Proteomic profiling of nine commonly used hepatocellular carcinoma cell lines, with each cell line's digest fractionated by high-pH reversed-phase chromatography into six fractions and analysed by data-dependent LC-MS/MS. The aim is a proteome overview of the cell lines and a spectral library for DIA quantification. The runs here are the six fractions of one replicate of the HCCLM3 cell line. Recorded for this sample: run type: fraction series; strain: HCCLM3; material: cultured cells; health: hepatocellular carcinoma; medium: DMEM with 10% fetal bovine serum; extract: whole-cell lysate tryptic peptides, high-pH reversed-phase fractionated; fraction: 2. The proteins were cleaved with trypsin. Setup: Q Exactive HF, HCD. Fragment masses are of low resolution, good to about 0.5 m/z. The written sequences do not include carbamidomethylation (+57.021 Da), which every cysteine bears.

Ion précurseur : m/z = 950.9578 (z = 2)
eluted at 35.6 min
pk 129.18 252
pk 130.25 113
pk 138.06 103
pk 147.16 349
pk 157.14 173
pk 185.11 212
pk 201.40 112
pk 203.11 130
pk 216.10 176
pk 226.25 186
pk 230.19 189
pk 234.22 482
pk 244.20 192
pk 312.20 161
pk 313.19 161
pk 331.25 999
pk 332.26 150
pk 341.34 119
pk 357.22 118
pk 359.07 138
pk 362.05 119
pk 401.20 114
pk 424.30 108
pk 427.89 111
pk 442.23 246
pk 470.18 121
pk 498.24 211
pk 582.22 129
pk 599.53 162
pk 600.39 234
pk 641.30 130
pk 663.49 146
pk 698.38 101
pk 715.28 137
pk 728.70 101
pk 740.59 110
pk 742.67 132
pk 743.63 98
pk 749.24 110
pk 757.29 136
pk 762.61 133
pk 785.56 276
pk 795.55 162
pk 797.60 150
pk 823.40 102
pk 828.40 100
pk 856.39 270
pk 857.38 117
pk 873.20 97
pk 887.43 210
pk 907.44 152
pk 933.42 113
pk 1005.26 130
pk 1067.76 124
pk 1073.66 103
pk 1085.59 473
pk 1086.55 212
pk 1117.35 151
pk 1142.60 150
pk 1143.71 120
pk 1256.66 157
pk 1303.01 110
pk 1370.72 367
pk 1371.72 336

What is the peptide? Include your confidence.
RAQAATWANDGLDAEPSK
Match confidence: 99%

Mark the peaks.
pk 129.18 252 [a(1) or y(1)-H2O]
pk 130.25 113 [?]
pk 138.06 103 [?]
pk 147.16 349 [y(1)]
pk 157.14 173 [?]
pk 185.11 212 [?]
pk 201.40 112 [?]
pk 203.11 130 [?]
pk 216.10 176 [?]
pk 226.25 186 [?]
pk 230.19 189 [?]
pk 234.22 482 [y(2)]
pk 244.20 192 [?]
pk 312.20 161 [?]
pk 313.19 161 [?]
pk 331.25 999 [y(3)]
pk 332.26 150 [?]
pk 341.34 119 [?]
pk 357.22 118 [?]
pk 359.07 138 [?]
pk 362.05 119 [?]
pk 401.20 114 [?]
pk 424.30 108 [?]
pk 427.89 111 [?]
pk 442.23 246 [?]
pk 470.18 121 [?]
pk 498.24 211 [b(5)]
pk 582.22 129 [?]
pk 599.53 162 [b(6)]
pk 600.39 234 [?]
pk 641.30 130 [?]
pk 663.49 146 [?]
pk 698.38 101 [?]
pk 715.28 137 [?]
pk 728.70 101 [?]
pk 740.59 110 [?]
pk 742.67 132 [?]
pk 743.63 98 [?]
pk 749.24 110 [?]
pk 757.29 136 [?]
pk 762.61 133 [?]
pk 785.56 276 [b(7)]
pk 795.55 162 [?]
pk 797.60 150 [?]
pk 823.40 102 [?]
pk 828.40 100 [?]
pk 856.39 270 [b(8)]
pk 857.38 117 [b(8) iso1]
pk 873.20 97 [y(17)++]
pk 887.43 210 [?]
pk 907.44 152 [?]
pk 933.42 113 [?]
pk 1005.26 130 [?]
pk 1067.76 124 [?]
pk 1073.66 103 [?]
pk 1085.59 473 [b(10)]
pk 1086.55 212 [b(10) iso1]
pk 1117.35 151 [?]
pk 1142.60 150 [b(11)]
pk 1143.71 120 [b(11) iso1]
pk 1256.66 157 [?]
pk 1303.01 110 [?]
pk 1370.72 367 [b(13)]
pk 1371.72 336 [b(13) iso1]